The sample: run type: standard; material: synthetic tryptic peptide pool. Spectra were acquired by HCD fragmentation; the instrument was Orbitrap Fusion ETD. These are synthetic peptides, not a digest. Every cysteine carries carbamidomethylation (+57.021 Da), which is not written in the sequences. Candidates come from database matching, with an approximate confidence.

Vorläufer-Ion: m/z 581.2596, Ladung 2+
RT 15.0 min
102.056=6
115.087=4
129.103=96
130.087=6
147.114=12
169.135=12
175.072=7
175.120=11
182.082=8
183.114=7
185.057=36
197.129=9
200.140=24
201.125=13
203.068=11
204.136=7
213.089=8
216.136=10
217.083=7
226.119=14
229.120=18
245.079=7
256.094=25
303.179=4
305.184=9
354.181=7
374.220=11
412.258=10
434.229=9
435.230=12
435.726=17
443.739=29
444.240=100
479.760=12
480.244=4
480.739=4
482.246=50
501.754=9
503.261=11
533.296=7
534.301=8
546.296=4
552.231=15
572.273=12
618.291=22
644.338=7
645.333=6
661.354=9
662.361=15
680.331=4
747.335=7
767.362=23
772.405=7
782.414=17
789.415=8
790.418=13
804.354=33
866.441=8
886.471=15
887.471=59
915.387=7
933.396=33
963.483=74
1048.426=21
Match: LDEGEDEAQR
How sure: 99%
Calculated mass: 1160.4946 Da | Error: +8.7 ppm | Bond coverage: 9 of 9 | Peptide ends: one end was not made by the enzyme | Order not shown by the fragments: none
Marked peaks: 102.056 -> imm. E; 175.120 -> y1; 201.125 -> a2; 229.120 -> b2; 303.179 -> y2; 374.220 -> y3; 503.261 -> y4; 618.291 -> y5; 747.335 -> y6; 804.354 -> y7; 915.387 -> y8-H2O; 933.396 -> y8; 1048.426 -> y9